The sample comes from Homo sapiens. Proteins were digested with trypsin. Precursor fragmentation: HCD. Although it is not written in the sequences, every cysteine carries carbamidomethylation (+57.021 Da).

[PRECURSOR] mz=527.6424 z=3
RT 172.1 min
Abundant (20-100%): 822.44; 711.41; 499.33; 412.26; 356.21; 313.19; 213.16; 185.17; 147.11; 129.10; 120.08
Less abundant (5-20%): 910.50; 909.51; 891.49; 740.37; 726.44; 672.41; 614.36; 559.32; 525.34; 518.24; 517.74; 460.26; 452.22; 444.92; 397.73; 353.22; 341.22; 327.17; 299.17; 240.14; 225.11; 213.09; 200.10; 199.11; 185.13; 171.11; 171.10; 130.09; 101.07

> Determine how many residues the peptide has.
15 residues long.

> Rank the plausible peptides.
LVQAIFPTPDPAALK (confidence 99%)

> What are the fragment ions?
{"101.07": "immonium Q", "120.08": "immonium F", "129.10": "y1-H2O", "130.09": "y1-NH3", "147.11": "y1", "171.11": "int PT-CO", "185.13": "int AI", "185.17": "a2", "199.11": "int PT", "200.10": "int QA", "213.09": "int PD", "213.16": "b2", "240.14": "int PAA", "299.17": "int VQA", "313.19": "int QAI", "341.22": "b3", "353.22": "int PAAL", "356.21": "y7^2", "397.73": "y8-H2O^2", "412.26": "b4", "452.22": "int PDPAA", "460.26": "int QAIF", "499.33": "y5", "525.34": "b5", "614.36": "y6", "672.41": "b6", "711.41": "y7", "891.49": "y9-H2O", "909.51": "y9"}